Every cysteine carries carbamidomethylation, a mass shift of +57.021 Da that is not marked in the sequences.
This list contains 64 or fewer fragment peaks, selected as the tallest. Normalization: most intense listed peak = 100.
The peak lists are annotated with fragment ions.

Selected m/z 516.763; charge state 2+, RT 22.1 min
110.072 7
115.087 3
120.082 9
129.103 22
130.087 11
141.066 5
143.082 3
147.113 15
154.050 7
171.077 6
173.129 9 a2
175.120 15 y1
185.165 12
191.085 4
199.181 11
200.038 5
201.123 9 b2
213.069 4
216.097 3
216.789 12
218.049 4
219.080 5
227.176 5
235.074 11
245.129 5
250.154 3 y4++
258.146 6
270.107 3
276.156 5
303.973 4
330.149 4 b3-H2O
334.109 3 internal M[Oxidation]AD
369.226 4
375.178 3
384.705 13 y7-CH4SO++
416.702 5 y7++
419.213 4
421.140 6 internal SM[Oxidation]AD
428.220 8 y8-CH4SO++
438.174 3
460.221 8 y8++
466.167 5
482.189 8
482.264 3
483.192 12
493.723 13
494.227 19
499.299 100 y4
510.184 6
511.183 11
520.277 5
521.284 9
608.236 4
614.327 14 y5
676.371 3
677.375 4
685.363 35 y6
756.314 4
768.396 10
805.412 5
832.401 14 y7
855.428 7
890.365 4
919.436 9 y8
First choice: LSM[Oxidation]ADPNIR
Conf.: secure, 99%
PTMs: oxidation on M3; Explained intensity: 44%; Bonds covered: 6 of 8; Source protein: Stimulator of interferon genes protein (STING1, Q86WV6); Protein positions: 212-220; Species: Homo sapiens; Specificity: one end was not made by the enzyme; Stretches of unproven order: P6-I8

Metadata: The sample is from Homo sapiens. Proteolysis was carried out with trypsin. Spectra were acquired by HCD fragmentation; the instrument was Q Exactive.